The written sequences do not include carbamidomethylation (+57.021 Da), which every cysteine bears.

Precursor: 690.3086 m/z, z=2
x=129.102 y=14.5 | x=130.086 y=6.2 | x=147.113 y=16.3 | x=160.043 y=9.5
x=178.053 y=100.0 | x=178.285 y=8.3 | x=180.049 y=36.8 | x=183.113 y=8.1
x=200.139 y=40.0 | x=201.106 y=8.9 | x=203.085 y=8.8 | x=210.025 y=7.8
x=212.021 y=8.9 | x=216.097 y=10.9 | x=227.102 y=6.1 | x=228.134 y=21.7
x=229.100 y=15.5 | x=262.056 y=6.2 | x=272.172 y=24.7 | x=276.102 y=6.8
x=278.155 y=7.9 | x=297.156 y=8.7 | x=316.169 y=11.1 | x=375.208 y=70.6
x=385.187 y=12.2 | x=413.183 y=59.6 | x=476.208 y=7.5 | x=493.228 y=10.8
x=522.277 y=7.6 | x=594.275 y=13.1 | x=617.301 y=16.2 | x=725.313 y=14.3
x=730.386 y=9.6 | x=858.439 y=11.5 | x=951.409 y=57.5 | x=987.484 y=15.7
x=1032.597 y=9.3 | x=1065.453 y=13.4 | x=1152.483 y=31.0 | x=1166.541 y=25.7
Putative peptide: NLSNPEMTSGSDK (99%)
Calculated monoisotopic mass: 1378.6035 Da
Error: -0.6 ppm
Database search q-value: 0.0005
Protein: NF-kappa-B-repressing factor (Nkrf, Q8BY02)
Location: 184-196
Residues the ladder does not order: N1-L2, P5-E6, S9-D12
Annotated peaks:
y1-H2O: 129.102
y1-NH3: 130.086
y1: 147.113
a2: 200.139
b2: 228.134
b3-H2O: 297.156
y9++: 476.208
y5: 493.228
y6: 594.275
y7: 725.313
y9: 951.409
y10: 1065.453
y11: 1152.483

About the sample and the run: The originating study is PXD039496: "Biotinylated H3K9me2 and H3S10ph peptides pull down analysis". The specimen is from Mus musculus. Sample details: strain: EGFP-SSC cell line; material: spermatogonial stem cell lysate; treatment: H3K9me2 peptide bait; time: 48 h differentiation co-culture; extract: biotin-streptavidin peptide pull-down, on-bead digest. The protease here was trypsin. The mass spectrometer was Orbitrap Fusion Lumos. Fragment m/z values are singly charged equivalents where a charge could be assigned, and as recorded otherwise.